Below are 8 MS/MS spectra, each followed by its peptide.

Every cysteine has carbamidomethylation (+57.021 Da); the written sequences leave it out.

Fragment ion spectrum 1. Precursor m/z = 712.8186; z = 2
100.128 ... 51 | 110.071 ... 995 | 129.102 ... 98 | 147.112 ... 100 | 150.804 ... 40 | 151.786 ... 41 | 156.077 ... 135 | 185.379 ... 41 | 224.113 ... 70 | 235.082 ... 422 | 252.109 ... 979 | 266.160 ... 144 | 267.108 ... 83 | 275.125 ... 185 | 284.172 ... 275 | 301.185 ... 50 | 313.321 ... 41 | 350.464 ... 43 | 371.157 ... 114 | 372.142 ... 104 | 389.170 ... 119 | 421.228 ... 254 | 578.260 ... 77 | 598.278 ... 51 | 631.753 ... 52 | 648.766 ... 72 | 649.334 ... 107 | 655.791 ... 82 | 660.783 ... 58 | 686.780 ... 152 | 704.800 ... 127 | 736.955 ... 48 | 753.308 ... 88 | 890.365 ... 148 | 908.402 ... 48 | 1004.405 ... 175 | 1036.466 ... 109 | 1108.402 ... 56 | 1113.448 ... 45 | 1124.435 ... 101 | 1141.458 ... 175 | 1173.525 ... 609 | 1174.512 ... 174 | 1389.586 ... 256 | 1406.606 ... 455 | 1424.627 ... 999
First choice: NHHEEEIDHHK
Est. probability: 99%
Other contenders: nothing close
Source protein: ATPase inhibitor A, mitochondrial (atp5if1a, A3KNL5)
Assigned peaks:
1424.627 prec
110.071 imm(H)
252.109 b2
1173.525 y9
235.082 b2-NH3
284.172 y2
421.228 y3
275.125 int HH
1141.458 b9
1004.405 b8
266.160 y2-H2O
389.170 b3
371.157 b3-H2O
1036.466 y8
649.334 y5
372.142 b3-NH3
1124.435 b9-NH3
147.112 y1
129.102 y1-H2O
267.108 int HE
655.791 y10++
578.260 y9-H2O++
224.113 a2

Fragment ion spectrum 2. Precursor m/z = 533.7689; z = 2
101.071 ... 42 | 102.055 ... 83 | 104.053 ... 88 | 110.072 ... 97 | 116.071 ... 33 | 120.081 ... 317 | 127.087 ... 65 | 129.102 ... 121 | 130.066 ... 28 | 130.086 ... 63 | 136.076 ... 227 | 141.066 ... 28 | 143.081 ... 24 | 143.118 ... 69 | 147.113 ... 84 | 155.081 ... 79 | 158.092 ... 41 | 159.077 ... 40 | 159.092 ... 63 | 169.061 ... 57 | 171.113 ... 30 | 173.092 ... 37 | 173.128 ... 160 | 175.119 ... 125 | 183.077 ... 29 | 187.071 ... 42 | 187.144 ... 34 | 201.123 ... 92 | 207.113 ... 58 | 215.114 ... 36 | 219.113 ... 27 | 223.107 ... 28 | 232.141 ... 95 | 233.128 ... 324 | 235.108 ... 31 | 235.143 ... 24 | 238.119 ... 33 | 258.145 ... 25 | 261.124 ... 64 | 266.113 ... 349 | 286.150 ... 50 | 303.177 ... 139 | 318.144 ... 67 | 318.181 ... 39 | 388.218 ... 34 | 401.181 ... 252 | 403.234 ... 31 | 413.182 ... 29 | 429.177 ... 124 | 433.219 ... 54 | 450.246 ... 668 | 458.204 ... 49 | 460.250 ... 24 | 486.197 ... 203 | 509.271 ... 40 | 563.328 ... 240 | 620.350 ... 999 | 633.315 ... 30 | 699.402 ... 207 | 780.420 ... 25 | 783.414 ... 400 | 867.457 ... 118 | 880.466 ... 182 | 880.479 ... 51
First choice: EGPYGIFAGR
Est. probability: 99%
Other contenders: nothing close
Source protein: Membrane-associated progesterone receptor component 2 (pgrmc2, Q7SZC7)
Assigned peaks:
620.350 y6
450.246 y4
783.414 y7
266.113 b3-H2O
233.128 int PY-CO
120.081 imm(F)
563.328 y5
136.076 imm(Y)
486.197 b5-H2O
880.466 y8
303.177 y3
175.119 y1
429.177 b4-H2O
232.141 y2
102.055 a1
155.081 int GP
143.118 int GI-CO
318.144 int GPY
127.087 int GP-CO
261.124 int PY
169.061 b2-H2O
433.219 y4-NH3
286.150 y3-NH3
187.071 b2
158.092 y1-NH3
159.077 a2
318.181 int GIF
215.114 y2-NH3
171.113 int GI
219.113 int FA

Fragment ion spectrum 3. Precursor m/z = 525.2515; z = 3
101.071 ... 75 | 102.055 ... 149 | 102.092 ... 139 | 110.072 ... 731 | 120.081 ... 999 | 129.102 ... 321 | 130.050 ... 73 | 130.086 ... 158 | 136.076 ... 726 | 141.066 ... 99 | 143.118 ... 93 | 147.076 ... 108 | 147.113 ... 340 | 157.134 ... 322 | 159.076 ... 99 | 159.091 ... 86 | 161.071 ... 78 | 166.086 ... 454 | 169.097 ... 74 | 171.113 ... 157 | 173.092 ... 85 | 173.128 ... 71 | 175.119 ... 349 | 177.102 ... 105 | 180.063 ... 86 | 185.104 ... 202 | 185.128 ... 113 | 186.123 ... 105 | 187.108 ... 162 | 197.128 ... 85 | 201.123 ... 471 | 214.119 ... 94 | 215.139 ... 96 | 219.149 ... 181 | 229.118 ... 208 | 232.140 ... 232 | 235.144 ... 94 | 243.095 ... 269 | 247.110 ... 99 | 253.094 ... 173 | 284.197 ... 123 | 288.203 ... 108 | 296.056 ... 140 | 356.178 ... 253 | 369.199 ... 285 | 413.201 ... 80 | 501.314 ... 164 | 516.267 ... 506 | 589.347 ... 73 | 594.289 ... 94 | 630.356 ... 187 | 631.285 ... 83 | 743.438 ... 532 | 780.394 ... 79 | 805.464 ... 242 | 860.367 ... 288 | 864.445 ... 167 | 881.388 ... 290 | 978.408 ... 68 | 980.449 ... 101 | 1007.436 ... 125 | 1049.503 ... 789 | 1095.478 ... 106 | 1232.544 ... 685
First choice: DLIHDVSYDFHGR
Est. probability: 99%
Other contenders: nothing close
Source protein: Nucleoporin SEH1 (seh1l, Q6TGU2)
Assigned peaks:
120.081 imm(F)
110.072 imm(H)
136.076 imm(Y)
1232.544 y10
516.267 y4
201.123 a2
175.119 y1
881.388 y7
369.199 y3
232.140 y2
229.118 b2
185.104 y3++
253.094 int HD
187.108 int VS
1095.478 y9
980.449 y8
594.289 b5
780.394 b7
169.097 int VS-H2O

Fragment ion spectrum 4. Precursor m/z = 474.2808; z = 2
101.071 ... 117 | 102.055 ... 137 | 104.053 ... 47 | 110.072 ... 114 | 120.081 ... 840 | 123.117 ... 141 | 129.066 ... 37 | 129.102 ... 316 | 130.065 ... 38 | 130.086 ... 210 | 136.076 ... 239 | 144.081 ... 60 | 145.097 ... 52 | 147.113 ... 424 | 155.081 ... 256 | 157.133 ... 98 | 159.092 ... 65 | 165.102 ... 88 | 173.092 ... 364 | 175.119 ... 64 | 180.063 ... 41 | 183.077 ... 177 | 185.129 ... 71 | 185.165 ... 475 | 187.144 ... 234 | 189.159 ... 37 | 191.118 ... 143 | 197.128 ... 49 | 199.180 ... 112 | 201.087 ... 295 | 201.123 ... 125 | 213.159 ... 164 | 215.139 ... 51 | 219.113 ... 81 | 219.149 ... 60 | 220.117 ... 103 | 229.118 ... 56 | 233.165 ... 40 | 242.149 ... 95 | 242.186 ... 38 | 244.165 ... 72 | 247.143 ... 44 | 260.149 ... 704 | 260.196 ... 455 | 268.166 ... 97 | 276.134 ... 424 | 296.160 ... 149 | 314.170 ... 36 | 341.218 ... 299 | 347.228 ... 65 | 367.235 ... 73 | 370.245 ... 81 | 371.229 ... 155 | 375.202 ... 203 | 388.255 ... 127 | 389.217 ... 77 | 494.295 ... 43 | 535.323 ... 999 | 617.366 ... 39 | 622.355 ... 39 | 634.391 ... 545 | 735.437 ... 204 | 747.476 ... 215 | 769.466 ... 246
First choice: EALVFQLK
Est. probability: 99%
Other contenders: nothing close
Source protein: Afadin isoform X13 (afdna, A0AC58I673)
Assigned peaks:
535.323 y4
120.081 imm(F)
634.391 y5
185.165 int LV-CO
260.196 y2
276.134 int FQ
147.113 y1
173.092 a2
129.102 y1-H2O
201.087 b2
747.476 y6
130.086 y1-NH3
375.202 int VFQ
183.077 b2-H2O
213.159 int LV
371.229 y3-NH3
296.160 b3-H2O
102.055 a1
388.255 y3
101.071 imm(Q)
157.133 int AL-CO
268.166 y4++
242.149 int QL
370.245 y3-H2O
389.217 int FQL
185.129 int AL
219.149 int VF-CO
247.143 int VF
617.366 y5-NH3
242.186 y2-H2O
314.170 b3

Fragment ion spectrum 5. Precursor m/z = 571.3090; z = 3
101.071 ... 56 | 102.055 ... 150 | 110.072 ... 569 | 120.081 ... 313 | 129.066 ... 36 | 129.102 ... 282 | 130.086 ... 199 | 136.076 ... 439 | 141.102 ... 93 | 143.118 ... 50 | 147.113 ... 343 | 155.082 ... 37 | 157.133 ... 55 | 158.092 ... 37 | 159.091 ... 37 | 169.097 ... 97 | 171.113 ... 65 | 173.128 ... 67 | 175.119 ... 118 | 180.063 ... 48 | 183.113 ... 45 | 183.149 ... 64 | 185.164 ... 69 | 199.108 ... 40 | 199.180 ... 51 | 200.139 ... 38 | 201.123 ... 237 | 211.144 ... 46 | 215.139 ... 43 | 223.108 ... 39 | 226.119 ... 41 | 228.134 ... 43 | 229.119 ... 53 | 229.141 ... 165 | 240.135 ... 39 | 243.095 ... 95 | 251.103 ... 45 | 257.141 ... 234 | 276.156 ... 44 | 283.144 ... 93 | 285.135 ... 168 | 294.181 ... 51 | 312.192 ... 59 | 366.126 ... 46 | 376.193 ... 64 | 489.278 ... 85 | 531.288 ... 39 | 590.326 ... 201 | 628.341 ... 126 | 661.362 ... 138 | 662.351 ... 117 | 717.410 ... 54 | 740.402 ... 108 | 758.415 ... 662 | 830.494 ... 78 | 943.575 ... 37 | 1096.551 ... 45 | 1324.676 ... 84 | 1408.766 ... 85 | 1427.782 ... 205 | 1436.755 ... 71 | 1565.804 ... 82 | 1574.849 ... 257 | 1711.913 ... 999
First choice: HFEQAIDRVIGGLEK
Est. probability: 90%
Other contenders: nothing close
Source protein: Mitochondrial inner membrane m-AAA protease component AFG3L1 (afg3l1, E7F6D6)
Assigned peaks:
1711.913 prec
110.072 imm(H)
147.113 y1
120.081 imm(F)
129.102 y1-H2O
1574.849 y14
257.141 a2
1427.782 y13
130.086 y1-NH3
285.135 b2
102.055 imm(E)
1408.766 a13
1565.804 b14
1436.755 b13
101.071 imm(Q)
1096.551 b9
276.156 y2
228.134 int IGG

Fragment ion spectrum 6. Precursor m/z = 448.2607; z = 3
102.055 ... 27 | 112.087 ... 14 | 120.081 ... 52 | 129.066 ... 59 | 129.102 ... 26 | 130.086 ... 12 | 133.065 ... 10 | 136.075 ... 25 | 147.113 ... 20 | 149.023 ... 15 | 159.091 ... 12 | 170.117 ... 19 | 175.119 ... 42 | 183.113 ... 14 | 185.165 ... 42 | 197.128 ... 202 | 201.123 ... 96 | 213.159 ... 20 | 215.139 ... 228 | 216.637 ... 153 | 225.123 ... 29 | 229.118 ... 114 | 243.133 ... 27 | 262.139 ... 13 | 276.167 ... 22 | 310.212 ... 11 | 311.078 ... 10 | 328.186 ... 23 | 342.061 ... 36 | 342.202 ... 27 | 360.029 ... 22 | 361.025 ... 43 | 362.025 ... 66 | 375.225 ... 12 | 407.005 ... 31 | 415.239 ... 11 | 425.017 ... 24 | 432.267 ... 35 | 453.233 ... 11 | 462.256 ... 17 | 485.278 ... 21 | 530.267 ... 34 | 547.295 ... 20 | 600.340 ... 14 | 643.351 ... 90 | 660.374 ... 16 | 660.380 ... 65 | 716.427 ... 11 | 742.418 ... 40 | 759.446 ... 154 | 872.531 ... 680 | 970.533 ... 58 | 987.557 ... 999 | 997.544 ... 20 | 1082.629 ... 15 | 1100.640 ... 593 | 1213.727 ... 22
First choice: EIIDLVLDRTR
Est. probability: 99%
Other contenders: nothing close
Assigned peaks:
987.557 y8
872.531 y7
1100.640 y9
215.139 a2
759.446 y6
216.637 y3++
229.118 int ID
201.123 int ID-CO
643.351 y5-NH3
660.380 y5
970.533 y8-NH3
175.119 y1
185.165 int LV-CO
742.418 y6-NH3
432.267 y3
530.267 y4-NH3
225.123 b2-H2O
342.202 int IID
243.133 b2
102.055 a1
328.186 int DLV
276.167 y2
1213.727 y10
485.278 y8-H2O++
547.295 y4
213.159 int LV
1082.629 y9-H2O
112.087 imm(R-NH3)
453.233 b4-H2O
415.239 y3-NH3

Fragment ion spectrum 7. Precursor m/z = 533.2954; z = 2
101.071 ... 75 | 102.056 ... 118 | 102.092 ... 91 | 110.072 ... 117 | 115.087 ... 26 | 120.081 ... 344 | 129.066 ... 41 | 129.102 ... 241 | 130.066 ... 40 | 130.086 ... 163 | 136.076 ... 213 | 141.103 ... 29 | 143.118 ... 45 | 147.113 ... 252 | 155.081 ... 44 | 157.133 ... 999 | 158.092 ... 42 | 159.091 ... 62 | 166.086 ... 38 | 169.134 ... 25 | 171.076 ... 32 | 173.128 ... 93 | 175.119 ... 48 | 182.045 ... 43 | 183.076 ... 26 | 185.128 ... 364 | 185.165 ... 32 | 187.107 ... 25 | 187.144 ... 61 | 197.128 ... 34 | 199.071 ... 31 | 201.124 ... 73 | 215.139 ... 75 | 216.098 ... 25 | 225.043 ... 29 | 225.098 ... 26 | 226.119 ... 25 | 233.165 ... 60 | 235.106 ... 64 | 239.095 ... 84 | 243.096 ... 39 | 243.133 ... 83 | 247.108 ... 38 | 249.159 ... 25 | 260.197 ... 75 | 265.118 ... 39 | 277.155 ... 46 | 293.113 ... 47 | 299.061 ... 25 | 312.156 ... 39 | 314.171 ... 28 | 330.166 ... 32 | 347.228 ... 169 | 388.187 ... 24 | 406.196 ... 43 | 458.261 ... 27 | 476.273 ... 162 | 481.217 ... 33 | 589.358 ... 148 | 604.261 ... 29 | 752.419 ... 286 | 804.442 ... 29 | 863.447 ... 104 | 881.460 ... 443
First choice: ALEYIESLK
Est. probability: 99%
Other contenders: nothing close
Source protein: Secretogranin-2b (scg2b, A0JMK6)
Assigned peaks:
157.133 a2
881.460 y7
185.128 b2
752.419 y6
147.113 y1
129.102 y1-H2O
136.076 imm(Y)
347.228 y3
130.086 y1-NH3
476.273 y4
589.358 y5
102.056 imm(E)
863.447 y7-H2O
173.128 int SL-CO
243.133 int LE
260.197 y2
215.139 int LE-CO
201.124 int SL
293.113 int EY
277.155 int YI
406.196 int LEY
312.156 int IES-H2O
265.118 int EY-CO
330.166 int IES
314.171 b3
458.261 y4-H2O
249.159 int YI-CO
388.187 int LEY-H2O

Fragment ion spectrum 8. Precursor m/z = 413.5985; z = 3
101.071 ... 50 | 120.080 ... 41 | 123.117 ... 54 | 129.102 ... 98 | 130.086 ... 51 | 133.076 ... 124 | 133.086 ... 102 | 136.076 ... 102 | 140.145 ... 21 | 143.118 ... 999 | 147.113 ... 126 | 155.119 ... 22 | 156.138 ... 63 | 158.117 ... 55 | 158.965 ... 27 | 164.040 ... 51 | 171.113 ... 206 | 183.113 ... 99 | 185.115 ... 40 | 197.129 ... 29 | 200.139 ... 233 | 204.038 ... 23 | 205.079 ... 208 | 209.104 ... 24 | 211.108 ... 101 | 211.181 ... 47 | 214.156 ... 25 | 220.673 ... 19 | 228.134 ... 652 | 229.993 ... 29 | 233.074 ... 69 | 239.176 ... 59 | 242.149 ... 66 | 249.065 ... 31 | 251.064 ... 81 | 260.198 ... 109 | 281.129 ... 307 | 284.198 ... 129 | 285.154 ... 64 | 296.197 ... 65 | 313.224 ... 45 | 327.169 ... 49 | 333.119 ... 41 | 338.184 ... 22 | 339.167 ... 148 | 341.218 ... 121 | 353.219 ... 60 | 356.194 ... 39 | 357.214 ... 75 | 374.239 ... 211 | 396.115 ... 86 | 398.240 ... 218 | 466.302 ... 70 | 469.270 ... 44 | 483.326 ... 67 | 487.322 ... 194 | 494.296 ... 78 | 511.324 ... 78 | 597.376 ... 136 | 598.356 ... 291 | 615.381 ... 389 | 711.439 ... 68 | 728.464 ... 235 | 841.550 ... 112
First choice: GILNILQLNLK
Est. probability: 99%
Other contenders: nothing close
Assigned peaks:
143.118 a2
228.134 int LN
615.381 y5
598.356 y5-NH3
728.464 y6
200.139 int LN-CO
398.240 b4
374.239 y3
171.113 b2
487.322 y4
284.198 b3
147.113 y1
341.218 int ILN
841.550 y7
260.198 y2
129.102 y1-H2O
494.296 b5-NH3
511.324 b5
357.214 y3-NH3
711.439 y6-NH3
483.326 a5
242.149 int LQ
130.086 y1-NH3
101.071 imm(Q)
356.194 int QLN
214.156 int LQ-CO

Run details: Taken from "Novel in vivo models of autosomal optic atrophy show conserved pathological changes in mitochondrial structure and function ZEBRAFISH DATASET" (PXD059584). Sample from Danio rerio. 25 larval heads lysed in LYSE buffer with beads and sonication; iST kit (PreOmics) digestion; C18 nano-LC (Ultimate 3000 RSLCnano) on Q Exactive, HCD; MaxQuant label-free quantification. Protease for the digest: trypsin. The measurements were made on Q Exactive. Processing: isotope clusters collapsed and converted to charge 1; other peaks left as measured.